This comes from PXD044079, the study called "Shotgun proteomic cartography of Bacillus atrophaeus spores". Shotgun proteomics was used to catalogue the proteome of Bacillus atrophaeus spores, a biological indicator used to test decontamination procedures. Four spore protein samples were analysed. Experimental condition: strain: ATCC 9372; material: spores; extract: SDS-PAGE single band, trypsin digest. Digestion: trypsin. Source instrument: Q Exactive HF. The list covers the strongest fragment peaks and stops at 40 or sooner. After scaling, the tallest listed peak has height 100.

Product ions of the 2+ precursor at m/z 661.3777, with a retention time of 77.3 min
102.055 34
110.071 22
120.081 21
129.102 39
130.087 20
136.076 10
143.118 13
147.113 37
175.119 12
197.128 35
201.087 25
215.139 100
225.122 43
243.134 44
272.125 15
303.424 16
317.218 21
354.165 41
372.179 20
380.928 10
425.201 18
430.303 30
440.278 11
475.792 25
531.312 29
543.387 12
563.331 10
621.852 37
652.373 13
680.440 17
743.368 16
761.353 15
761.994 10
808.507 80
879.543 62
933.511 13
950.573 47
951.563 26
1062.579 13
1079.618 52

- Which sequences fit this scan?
    ELEAAGAHILGIK, probability 0.99

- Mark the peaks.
  102.055: a1; 110.071: H immonium; 129.102: y1-H2O; 130.087: y1-NH3; 147.113: y1; 201.087: internal EA; 215.139: a2; 225.122: b2-H2O; 243.134: b2; 272.125: internal EAA; 317.218: y3; 354.165: b3-H2O; 372.179: b3; 425.201: b4-H2O; 430.303: y4; 440.278: y9 2+; 475.792: y10 2+; 531.312: y11-H2O 2+; 543.387: y5; 652.373: precursor-H2O 2+; 680.440: y6; 761.353: b8-H2O; 808.507: y8; 879.543: y9; 950.573: y10; 1079.618: y11